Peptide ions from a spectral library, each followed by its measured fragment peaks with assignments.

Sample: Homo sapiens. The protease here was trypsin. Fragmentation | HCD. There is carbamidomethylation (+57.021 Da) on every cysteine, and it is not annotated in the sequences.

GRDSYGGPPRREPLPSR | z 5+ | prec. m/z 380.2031
136.0757 [0.23](imm Y) 143.1181 [0.04] 147.1129 [0.03] 173.1284 [0.02] 175.1188 [0.07](y1) 188.1105 [0.02] 194.6011 [0.01] 197.1037 [0.05](b2-NH3)
214.1292 [0.02](b2) 222.6551 [0.02] 223.1565 [0.03] 224.1026 [0.02] 244.6161 [0.02] 253.6218 [0.03] 267.1274 [0.07] 267.6204 [0.03]
272.1725 [0.02] 276.1321 [0.17] 283.1761 [0.05] 285.6525 [0.01] 311.1810 [0.01] 313.6091 [0.02] 315.4947 [0.02] 329.1570 [0.05](b3)
345.2239 [0.02] 359.2046 [0.06](y3) 361.7068 [0.06] 372.1876 [0.04] 375.7037 [0.07] 388.1920 [0.07](a4) 396.5586 [0.03] 398.1780 [0.04](b4-H2O)
402.1763 [0.02] 402.2352 [0.02](y10+++) 411.7315 [0.02] 416.1875 [0.14](b4) 421.2420 [0.06](y11+++) 434.5699 [0.05] 440.2494 [1.00](y12+++) 447.2007 [0.03]
460.2507 [0.03] 466.7763 [0.03] 480.7725 [0.03] 494.6030 [0.12](y13+++) 501.2454 [0.04] 525.7610 [0.03] 532.2725 [0.02] 545.8096 [0.06](y9-NH3++)
559.3475 [0.03] 569.3404 [0.08](y5) 572.8161 [0.03] 581.8220 [0.02] 588.3115 [0.06] 594.3327 [0.03](y10-NH3++) 614.3312 [0.01] 632.2964 [0.03]
651.3555 [0.02](y12-NH3++) 660.3894 [0.02]
How sure: 99%

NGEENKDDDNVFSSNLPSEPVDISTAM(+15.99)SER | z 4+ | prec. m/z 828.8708
238.7630 [0.04] 261.1620 [0.04] 272.1718 [0.23] 296.1236 [0.28](int. PSE-H2O) 301.1141 [0.08](b3) 303.2042 [0.06] 312.1548 [0.35](int. PVD) 314.1344 [0.32](int. PSE)
329.1451 [0.05](int. DNV) 348.1141 [0.04] 374.2050 [0.06] 391.1918 [0.08](y3) 402.1982 [0.09](int. SSNL) 436.1820 [0.05](int. FSSN) 439.7143 [0.05] 515.3002 [0.04]
516.4996 [0.05] 526.2717 [0.05] 538.2316 [0.05](y4) 543.2894 [0.11] 549.2649 [0.22] 558.1953 [0.06] 566.2145 [0.39](b10++) 601.7574 [0.07]
609.2637 [0.29](y5) 611.2885 [0.41](y11++) 614.3275 [0.18] 615.7445 [0.26](b11++) 625.2802 [0.34](int. PSEPVD) 646.3152 [0.08](y6-CH4SO) 710.3132 [0.42](y6) 713.4034 [0.10]
729.3589 [0.06] 733.3467 [0.27](y7-CH4SO) 738.3701 [0.05] 758.2980 [0.06] 758.8355 [0.09] 767.8602 [0.48](y14++) 797.3472 [1.00](y7) 819.8440 [0.06]
825.3875 [0.06] 833.3229 [0.08](b15++) 862.3984 [0.07] 881.3643 [0.10](b16-NH3++) 889.8800 [0.46](b16++) 910.4359 [0.23](y8) 928.2290 [0.09] 961.4609 [0.09](y9-CH4SO)
962.4517 [0.09] 1017.3638 [0.11](b9) 1018.3543 [0.06] 1025.4594 [0.65](y9) 1131.4084 [0.19](b10) 1157.5802 [0.21](y11-CH4SO) 1221.5803 [0.48](y11) 1230.4819 [0.42](b11)
1377.5707 [0.18](b12) 1534.7021 [0.29](y14) 1535.6855 [0.21] 1778.7330 [0.09](b16) 1779.7634 [0.08]
How sure: 99%

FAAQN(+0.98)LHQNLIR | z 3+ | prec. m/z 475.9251
110.0721 [0.06](imm H) 115.0873 [0.02](int. AA-CO) 120.0815 [1.00](imm F) 136.0761 [0.01] 143.0821 [0.02](int. AA) 166.0499 [0.01] 175.1195 [0.10](y1) 183.0771 [0.05]
191.1185 [0.39](a2) 200.1036 [0.08](int. AQ) 201.1237 [0.02] 219.1136 [0.22](b2) 244.0932 [0.02](int. QN(+0.98)) 251.1508 [0.03](int. LH) 266.1251 [0.01](int. HQ) 288.2036 [0.04](y2)
290.1507 [0.02](b3) 315.1299 [0.01](int. AQN(+0.98)) 340.1508 [0.01] 366.1768 [0.02](int. N(+0.98)LH) 373.2110 [0.02] 386.1666 [0.01](int. AAQN(+0.98)) 390.7284 [0.20](y6++) 400.2208 [0.02]
401.2876 [0.03](y3) 411.1861 [0.01] 447.2714 [0.16](y7++) 449.2144 [0.01] 493.2517 [0.01](int. LHQN) 494.2363 [0.01](int. QN(+0.98)LH) 496.2754 [0.03](y8-NH3++) 504.7848 [0.22](y8++)
515.3320 [0.12](y4) 551.2983 [0.02] 551.7918 [0.04] 552.2852 [0.02] 559.8087 [0.12] 560.3028 [0.26](y9-NH3++) 565.2728 [0.02] 568.8159 [0.04](y9++)
569.8118 [0.01] 573.8057 [0.01] 574.3024 [0.02] 586.8151 [0.05] 587.8101 [0.01] 595.3283 [0.03] 595.8232 [0.05](y10-NH3++) 603.8447 [0.02]
604.3333 [0.29](y10++) 626.3691 [0.03](y5-NH3) 630.8466 [0.03] 631.3422 [0.04](y11-NH3++) 636.3100 [0.01] 639.3568 [0.01] 639.8515 [0.18](y11++) 643.3907 [0.26](y5)
693.3334 [0.01] 763.4218 [0.01](y6-NH3) 780.4498 [0.27](y6) 893.5347 [0.08](y7) 920.4515 [0.01] 962.5494 [0.01] 991.5358 [0.03](y8-NH3) 1008.5612 [0.27](y8)
How sure: 99%